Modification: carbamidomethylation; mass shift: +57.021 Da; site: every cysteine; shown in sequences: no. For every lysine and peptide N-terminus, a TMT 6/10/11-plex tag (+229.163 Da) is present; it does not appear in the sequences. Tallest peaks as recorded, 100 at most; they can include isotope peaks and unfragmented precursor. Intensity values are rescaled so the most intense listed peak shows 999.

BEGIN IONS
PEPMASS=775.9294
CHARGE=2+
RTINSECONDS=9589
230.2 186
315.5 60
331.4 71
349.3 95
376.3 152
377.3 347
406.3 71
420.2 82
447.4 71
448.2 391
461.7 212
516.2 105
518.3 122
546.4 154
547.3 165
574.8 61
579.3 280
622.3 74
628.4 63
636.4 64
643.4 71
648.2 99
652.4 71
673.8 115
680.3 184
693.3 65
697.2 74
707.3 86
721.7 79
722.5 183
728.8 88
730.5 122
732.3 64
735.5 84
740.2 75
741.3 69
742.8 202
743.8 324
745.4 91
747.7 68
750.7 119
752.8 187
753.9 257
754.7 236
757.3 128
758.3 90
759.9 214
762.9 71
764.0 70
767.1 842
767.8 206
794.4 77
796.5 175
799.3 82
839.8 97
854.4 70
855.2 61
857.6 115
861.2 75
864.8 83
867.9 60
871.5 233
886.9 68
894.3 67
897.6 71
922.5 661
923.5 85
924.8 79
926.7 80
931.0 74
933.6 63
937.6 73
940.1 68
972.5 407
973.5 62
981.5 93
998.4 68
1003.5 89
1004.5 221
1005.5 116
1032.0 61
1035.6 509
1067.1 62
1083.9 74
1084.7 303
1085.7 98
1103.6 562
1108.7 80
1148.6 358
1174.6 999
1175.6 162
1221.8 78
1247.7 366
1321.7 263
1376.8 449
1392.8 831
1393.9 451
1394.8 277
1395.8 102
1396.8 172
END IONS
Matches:
1) FAMTNQILVER, probability 0.99
Modified residues: only the fixed ones
Share of listed intensity explained: 43%
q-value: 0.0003
Source protein: Carbamoyl-phosphate synthase [ammonia], mitochondrial (Cps1, P07756)
Position in protein: 614-624
Organism: Rattus norvegicus
Measured neutral mass: 1549.844 Da
Peptide ends: one end was not made by the enzyme
Fragment ions: 349.3: a1 | 377.3: b1 | 420.2: a2 | 448.2: b2 | 516.2: y4 | 579.3: b3 | 652.4: a4 | 680.3: b4 | 757.3: y6 | 767.1: prec-H2O^2 | 794.4: b5 | 871.5: y7 | 922.5: b6 | 923.5: b6 13C | 972.5: y8 | 973.5: y8 13C | 1035.6: b7 | 1103.6: y9 | 1148.6: b8 | 1174.6: y10 | 1175.6: y10 13C | 1247.7: b9 | 1376.8: b10

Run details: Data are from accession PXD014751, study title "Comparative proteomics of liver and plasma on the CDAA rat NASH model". The sample analysed here came from Rattus norvegicus. Digestion protease: trypsin. Run on Orbitrap Fusion Lumos, fragmented with CID. Low-resolution MS/MS; allow 0.5 m/z on fragment masses.